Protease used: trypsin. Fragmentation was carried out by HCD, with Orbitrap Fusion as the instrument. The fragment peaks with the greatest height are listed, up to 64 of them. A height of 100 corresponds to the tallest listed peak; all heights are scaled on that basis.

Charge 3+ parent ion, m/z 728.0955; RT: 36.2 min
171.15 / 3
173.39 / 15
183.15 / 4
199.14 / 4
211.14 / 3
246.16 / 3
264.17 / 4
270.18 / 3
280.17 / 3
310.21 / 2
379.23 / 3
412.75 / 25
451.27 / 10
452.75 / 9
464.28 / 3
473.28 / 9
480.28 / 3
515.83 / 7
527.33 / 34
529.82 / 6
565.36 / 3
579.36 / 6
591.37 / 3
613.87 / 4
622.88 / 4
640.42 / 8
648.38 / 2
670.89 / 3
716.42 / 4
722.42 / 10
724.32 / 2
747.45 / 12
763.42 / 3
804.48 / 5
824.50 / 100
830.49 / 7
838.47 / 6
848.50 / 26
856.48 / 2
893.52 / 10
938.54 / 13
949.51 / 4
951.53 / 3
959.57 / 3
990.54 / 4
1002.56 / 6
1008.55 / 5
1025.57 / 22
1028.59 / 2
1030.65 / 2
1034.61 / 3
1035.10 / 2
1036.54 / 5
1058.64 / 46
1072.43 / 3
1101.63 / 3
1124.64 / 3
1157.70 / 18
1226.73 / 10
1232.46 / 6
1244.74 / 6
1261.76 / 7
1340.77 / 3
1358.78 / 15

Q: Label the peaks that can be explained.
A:
m/z 171.15: a2
m/z 183.15: internal PL-CO
m/z 199.14: b2
m/z 211.14: internal PL
m/z 246.16: y2
m/z 264.17: y5++
m/z 270.18: b3
m/z 310.21: internal PLV
m/z 412.75: y8++
m/z 464.28: b10-H2O++
m/z 473.28: b10++
m/z 527.33: y5
m/z 529.82: b11++
m/z 579.36: b12++
m/z 591.37: b6
m/z 613.87: b13-H2O++
m/z 622.88: b13++
m/z 640.42: y6
m/z 648.38: b7
m/z 670.89: b14-H2O++
m/z 722.42: prec-NH3+++
m/z 747.45: b8
m/z 763.42: b16-NH3++
m/z 824.50: y8
m/z 830.49: b9-H2O
m/z 848.50: b9
m/z 856.48: y17-NH3++
m/z 938.54: y9
m/z 1008.55: y10-NH3
m/z 1025.57: y10
m/z 1030.65: a11
m/z 1058.64: b11
m/z 1124.64: y11
m/z 1157.70: b12
m/z 1226.73: b13-H2O
m/z 1244.74: b13
m/z 1340.77: b14-H2O
m/z 1358.78: b14

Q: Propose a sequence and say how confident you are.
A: VVAIAHGVTPLVSNPSLPAIAR - 99%

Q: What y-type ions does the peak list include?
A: y2, y5, y6, y8, y9, y10 and y11.

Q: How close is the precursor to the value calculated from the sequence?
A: m/z calculated: 728.0951. Resulting error: +0.6 ppm.